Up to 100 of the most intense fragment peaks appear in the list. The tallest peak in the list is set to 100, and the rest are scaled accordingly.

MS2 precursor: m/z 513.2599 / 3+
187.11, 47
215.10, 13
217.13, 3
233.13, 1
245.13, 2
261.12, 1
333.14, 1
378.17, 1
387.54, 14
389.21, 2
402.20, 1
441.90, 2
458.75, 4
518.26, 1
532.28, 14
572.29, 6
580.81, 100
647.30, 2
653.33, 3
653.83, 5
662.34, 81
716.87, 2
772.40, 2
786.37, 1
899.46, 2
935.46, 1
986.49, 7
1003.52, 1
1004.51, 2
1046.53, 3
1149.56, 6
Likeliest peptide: DVYPFIREEVDR, confident
Elemental formula: C69H104N18O22 | Theoretical neutral mass: 1536.7573 Da | Intensity explained: 96% | Cleavages seen: 8 of 11 | Source protein: Cholesterol oxidase (CTHT_0027980, G0S7F7) | Organism: Chaetomium thermophilum | Measured neutral mass: 1536.758 Da | Residues the ladder does not order: D1-V2, V10-R12
Labelled peaks:
580.81,y9++
662.34,y10++
187.11,a2
387.54,y9+++
532.28,y8++
215.10,b2
1149.56,b9
572.29,y9-NH3++
653.83,y10-NH3++
458.75,y7++
653.33,y10-H2O++
217.13,int PF-CO
1046.53,y8-NH3
389.21,y3
441.90,y10+++
245.13,int PF
899.46,y7-NH3
647.30,y5
772.40,int PFIREE
786.37,y6-NH3
518.26,y4
233.13,int YP-CO
378.17,b3
261.12,int YP
402.20,y6++

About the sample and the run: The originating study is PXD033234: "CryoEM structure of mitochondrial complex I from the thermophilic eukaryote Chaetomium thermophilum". Species of origin: Thermochaetoides thermophila. Sample details: material: purified mitochondrial complex I. Protein digestion was performed with trypsin. Measured on Orbitrap Fusion Lumos (HCD).